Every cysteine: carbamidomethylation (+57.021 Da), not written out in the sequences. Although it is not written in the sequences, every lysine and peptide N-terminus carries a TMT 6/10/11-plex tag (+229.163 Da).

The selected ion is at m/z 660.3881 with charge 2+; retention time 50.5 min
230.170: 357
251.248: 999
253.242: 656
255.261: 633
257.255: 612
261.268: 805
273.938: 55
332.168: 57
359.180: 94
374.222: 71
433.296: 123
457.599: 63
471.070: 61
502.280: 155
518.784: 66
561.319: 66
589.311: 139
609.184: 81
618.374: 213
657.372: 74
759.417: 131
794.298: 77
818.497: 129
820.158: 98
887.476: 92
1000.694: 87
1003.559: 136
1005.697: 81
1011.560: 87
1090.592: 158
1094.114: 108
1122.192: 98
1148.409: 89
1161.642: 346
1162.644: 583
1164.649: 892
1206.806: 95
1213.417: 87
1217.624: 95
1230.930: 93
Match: SGQSLGQGK - 90%
Formula: C50[13C]8H100N14[15N]2O18
Theoretical neutral mass: 1318.7611 Da
Error: +0.4 ppm
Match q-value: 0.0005
Source protein: LTD domain-containing protein (MGAL_10B025541, A0A8B6BUK4)
Measured neutral mass: 1318.762 Da
Explained peaks: y2 +GK 433.296 | y4 +GQ 618.374 | y6 +SL 818.497 | y8 +GQ 1003.559 | b2 +SG 374.222 | b3 +Q 502.280 | b4 +S 589.311 | b6 +LG 759.417 | b7 +Q 887.476 | a4 561.319 | tag ion 230.170

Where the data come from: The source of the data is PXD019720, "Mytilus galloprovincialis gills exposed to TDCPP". The material is from Mytilus galloprovincialis. Sample conditions: run type: fraction series; material: gills; mixed conditions: control, solvent control (acetone) and TDCPP 10 µg/L at 7 and 28 days; extract: high pH reversed-phase peptide fraction; fraction: fraction 5. Digestion of the proteins employed trypsin. What were the spectra measured on? LTQ Orbitrap Elite.